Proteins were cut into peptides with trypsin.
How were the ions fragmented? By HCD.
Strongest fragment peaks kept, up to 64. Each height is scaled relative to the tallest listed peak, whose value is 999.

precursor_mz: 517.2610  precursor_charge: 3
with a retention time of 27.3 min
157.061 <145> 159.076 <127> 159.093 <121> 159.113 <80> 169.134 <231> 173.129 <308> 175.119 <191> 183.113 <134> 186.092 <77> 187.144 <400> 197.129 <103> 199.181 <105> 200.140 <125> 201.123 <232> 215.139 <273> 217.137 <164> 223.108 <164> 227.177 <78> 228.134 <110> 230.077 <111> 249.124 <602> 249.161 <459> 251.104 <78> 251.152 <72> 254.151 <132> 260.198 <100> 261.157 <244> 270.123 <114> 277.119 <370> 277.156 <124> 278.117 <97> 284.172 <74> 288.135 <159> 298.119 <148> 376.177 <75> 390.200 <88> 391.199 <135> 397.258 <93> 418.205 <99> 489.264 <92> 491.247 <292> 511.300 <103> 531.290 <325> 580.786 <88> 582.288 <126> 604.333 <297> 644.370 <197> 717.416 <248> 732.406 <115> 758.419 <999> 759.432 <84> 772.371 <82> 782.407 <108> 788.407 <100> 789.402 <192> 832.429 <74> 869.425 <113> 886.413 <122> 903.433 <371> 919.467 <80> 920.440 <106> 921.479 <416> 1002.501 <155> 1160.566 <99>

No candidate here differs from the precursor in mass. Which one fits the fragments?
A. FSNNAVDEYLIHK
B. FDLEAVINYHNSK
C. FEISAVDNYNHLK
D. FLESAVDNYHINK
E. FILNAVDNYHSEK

Choice C, FEISAVDNYNHLK.

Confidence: 0.99
Peak labels: 249.124 = a2, 260.198 = y2, 277.119 = b2, 390.200 = b3, 397.258 = y3, 511.300 = y4, 580.786 = y10²⁺, 788.407 = y6, 886.413 = y7-NH3, 903.433 = y7, 1002.501 = y8, 1160.566 = y10